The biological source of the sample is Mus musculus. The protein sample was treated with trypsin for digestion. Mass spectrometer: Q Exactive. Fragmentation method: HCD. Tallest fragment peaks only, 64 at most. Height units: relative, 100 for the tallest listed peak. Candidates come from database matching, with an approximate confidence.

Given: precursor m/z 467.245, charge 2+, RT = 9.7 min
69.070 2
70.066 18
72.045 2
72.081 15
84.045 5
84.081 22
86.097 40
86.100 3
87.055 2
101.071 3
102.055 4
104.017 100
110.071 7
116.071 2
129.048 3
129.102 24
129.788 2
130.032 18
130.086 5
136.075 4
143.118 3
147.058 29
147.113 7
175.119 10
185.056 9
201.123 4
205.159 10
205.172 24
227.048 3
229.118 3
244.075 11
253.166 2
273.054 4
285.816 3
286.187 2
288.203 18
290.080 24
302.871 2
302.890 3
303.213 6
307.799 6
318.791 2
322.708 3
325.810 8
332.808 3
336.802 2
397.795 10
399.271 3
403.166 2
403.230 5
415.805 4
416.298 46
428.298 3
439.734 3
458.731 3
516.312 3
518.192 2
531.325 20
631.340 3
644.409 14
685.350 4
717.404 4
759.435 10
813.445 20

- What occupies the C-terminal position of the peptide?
  That is lysine (K).

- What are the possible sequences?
  C(pam)DIDIRK
Conf.: fairly confident

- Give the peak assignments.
  84.081 K-NH3 immonium | 86.097 L/I immonium | 129.102 y1-H2O | 130.086 y1-NH3 | 147.058 a1 | 147.113 y1 | 286.187 y2-NH3 | 290.080 b2 | 303.213 y2 | 322.708 y5(2+) | 399.271 y3-NH3 | 403.166 b3 | 416.298 y3 | 458.731 prec-NH3(2+) | 518.192 b4 | 531.325 y4 | 644.409 y5 | 759.435 y6

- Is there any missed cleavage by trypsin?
  1 in total, after R6.